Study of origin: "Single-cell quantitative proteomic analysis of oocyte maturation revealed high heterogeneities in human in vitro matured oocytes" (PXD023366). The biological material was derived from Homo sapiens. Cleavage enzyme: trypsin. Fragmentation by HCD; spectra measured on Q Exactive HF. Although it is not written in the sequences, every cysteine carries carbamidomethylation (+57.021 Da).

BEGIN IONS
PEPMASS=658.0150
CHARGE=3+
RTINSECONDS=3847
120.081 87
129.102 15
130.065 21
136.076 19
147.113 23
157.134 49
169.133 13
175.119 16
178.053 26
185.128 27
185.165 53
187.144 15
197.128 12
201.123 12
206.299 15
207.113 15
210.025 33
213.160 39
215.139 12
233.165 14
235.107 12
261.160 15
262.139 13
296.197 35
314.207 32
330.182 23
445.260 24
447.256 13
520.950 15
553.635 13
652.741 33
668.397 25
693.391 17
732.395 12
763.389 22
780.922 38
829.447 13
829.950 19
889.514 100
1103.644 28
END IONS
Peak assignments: y(1) at 147.113, y(2) at 262.139, y(6) at 668.397, y(13)(2+) at 763.389, b(2) at 235.107, b(4) at 447.256, y(1)-H2O at 129.102, b(3)-H2O at 330.182, a(2) at 207.113, imm(F) at 120.081, imm(Y) at 136.076
Peptide candidates:
- FSLVPMEHYSLPPVIDK | good
Elemental formula: C93H142N20O25S
Mass error: +2.8 ppm
Bond coverage: 5 of 16
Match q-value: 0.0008
Protein: Intermembrane lipid transfer protein VPS13C (VPS13C, Q709C8)
Residues whose order the peaks leave open: F1-S2, L3-V4, P5-L11, P12-I15